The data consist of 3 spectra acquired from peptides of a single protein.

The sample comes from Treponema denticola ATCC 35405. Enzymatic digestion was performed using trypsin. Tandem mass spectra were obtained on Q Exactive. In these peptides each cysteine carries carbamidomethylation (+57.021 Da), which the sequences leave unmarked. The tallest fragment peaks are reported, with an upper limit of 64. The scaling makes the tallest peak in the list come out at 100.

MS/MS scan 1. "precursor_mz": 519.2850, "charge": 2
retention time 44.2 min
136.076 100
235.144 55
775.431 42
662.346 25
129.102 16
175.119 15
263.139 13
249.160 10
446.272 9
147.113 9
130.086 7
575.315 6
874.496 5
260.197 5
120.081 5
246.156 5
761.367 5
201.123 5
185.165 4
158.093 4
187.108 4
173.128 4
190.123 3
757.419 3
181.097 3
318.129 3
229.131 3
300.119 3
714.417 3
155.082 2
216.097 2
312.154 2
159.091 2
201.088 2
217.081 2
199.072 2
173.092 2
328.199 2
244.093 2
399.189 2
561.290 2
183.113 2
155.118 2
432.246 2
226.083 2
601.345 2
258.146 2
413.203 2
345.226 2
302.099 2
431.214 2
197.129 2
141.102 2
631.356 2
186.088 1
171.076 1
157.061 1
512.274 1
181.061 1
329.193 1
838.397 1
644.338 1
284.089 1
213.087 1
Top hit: YVLSEVTAR
Confidence in the match: 99%
Labelled peaks:
m/z 136.076: immonium Y
m/z 155.082: internal-TA-H2O
m/z 158.093: y1-NH3+
m/z 173.092: internal-TA
m/z 173.128: internal-LS-CO
m/z 175.119: y1+
m/z 183.113: internal-LS-H2O
m/z 199.072: internal-SE-H2O
m/z 201.123: internal-LS
m/z 217.081: internal-SE
m/z 229.131: y2-NH3+
m/z 235.144: a2+
m/z 246.156: y2+
m/z 263.139: b2+
m/z 329.193: y3-H2O+
m/z 446.272: y4+
m/z 575.315: y5+
m/z 644.338: y6-H2O+
m/z 662.346: y6+
m/z 757.419: y7-H2O+
m/z 775.431: y7+
m/z 874.496: y8+

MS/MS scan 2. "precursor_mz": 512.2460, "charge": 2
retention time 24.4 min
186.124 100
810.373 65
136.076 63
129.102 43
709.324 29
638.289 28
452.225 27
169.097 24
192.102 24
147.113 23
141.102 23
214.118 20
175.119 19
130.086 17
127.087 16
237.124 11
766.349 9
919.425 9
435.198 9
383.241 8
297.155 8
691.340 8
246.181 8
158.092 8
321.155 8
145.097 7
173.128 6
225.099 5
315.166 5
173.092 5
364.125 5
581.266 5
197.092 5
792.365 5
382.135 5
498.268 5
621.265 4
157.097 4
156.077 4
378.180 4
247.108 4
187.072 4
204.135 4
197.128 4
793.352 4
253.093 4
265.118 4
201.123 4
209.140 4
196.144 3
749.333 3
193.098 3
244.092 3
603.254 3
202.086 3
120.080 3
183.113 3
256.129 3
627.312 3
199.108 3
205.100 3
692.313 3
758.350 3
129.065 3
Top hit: NVTAGEGGYR
Confidence in the match: 99%
Labelled peaks:
m/z 129.065: internal-AG
m/z 136.076: immonium Y
m/z 145.097: internal-TA-CO
m/z 158.092: y1-NH3+
m/z 173.092: internal-TA
m/z 173.128: internal-VT-CO
m/z 175.119: y1+
m/z 183.113: internal-VT-H2O
m/z 186.124: a2+
m/z 187.072: internal-GE
m/z 197.092: b2-NH3+
m/z 201.123: internal-VT
m/z 214.118: b2+
m/z 244.092: internal-GEG
m/z 297.155: b3-H2O+
m/z 315.166: b3+
m/z 321.155: y2-NH3+
m/z 378.180: y3-NH3+
m/z 435.198: y4-NH3+
m/z 452.225: y4+
m/z 581.266: y5+
m/z 621.265: y6-NH3+
m/z 638.289: y6+
m/z 709.324: y7+
m/z 792.365: y8-H2O+
m/z 793.352: y8-NH3+
m/z 810.373: y8+

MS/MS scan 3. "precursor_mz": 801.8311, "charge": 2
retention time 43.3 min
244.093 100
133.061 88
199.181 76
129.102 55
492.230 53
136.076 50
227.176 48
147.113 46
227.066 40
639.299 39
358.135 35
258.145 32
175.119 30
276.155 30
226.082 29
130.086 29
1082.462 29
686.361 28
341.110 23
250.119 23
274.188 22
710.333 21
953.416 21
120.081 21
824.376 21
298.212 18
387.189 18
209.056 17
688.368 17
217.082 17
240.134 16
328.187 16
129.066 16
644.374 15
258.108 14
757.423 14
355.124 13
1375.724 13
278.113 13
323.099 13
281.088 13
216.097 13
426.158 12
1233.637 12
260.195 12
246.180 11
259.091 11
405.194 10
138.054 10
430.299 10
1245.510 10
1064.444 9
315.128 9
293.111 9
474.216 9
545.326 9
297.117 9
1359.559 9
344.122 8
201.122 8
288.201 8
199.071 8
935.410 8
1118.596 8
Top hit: DQNYEENAFSEEK
Confidence in the match: 99%
Labelled peaks:
m/z 120.081: immonium F
m/z 129.102: y1-H2O+
m/z 130.086: y1-NH3+
m/z 136.076: immonium Y
m/z 147.113: y1+
m/z 199.071: internal-SE-H2O
m/z 216.097: a2+
m/z 217.082: internal-SE
m/z 226.082: b2-H2O+
m/z 227.066: b2-NH3+
m/z 244.093: b2+
m/z 250.119: internal-NY-CO
m/z 258.145: y2-H2O+
m/z 259.091: internal-EE
m/z 276.155: y2+
m/z 278.113: internal-NY
m/z 293.111: internal-YE
m/z 297.117: internal-ENA-H2O
m/z 315.128: internal-ENA
m/z 341.110: b3-NH3+
m/z 358.135: b3+
m/z 387.189: y3-H2O+
m/z 405.194: y3+
m/z 474.216: y4-H2O+
m/z 492.230: y4+
m/z 639.299: y5+
m/z 710.333: y6+
m/z 824.376: y7+
m/z 935.410: y8-H2O+
m/z 953.416: y8+
m/z 1064.444: y9-H2O+
m/z 1082.462: y9+
m/z 1245.510: y10+
m/z 1359.559: y11+

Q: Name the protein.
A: YD repeat protein (TDE_1558, Q73MF0).